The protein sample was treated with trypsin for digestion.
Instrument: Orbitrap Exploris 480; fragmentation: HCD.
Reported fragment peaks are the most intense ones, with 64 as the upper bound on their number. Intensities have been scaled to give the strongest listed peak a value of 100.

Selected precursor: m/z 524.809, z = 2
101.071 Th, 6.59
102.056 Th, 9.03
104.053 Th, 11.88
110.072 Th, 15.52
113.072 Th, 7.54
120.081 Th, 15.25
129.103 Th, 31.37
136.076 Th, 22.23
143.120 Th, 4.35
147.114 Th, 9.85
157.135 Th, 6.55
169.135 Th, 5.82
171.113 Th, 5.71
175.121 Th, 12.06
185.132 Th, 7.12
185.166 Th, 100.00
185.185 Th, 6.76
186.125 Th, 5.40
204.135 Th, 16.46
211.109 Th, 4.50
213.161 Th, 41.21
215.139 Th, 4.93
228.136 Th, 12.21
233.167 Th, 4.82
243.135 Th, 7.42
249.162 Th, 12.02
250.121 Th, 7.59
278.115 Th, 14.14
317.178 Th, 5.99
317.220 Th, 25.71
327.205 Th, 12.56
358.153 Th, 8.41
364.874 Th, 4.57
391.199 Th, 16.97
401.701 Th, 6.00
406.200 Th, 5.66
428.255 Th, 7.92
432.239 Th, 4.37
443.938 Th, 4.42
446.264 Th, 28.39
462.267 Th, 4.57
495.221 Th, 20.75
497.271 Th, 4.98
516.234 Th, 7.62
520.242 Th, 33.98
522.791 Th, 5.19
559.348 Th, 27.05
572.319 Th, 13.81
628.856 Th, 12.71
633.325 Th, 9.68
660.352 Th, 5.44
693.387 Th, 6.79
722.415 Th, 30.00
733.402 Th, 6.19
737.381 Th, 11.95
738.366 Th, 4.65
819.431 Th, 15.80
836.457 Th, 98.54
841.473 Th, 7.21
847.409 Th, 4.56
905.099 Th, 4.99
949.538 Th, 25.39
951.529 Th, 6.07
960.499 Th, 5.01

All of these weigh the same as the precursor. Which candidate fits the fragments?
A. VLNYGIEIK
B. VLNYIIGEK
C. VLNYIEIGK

C, peptide VLNYIEIGK. The matched b and y ions number 7 for A, 8 for B and 10 for C.

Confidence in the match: very high
Fragment annotation:
102.056,imm E
129.103,y1-H2O
136.076,imm Y
143.120,internal IG-CO
147.114,y1
171.113,internal IG
185.166,a2
186.125,y2-H2O
204.135,y2
213.161,b2
215.139,internal IE-CO
228.136,internal LN
243.135,internal IE
250.121,internal NY-CO
278.115,internal NY
317.220,y3
327.205,b3
391.199,internal LNY
406.200,internal YIE
428.255,y4-H2O
446.264,y4
520.242,internal NYIE
559.348,y5
722.415,y6
819.431,y7-NH3
836.457,y7
949.538,y8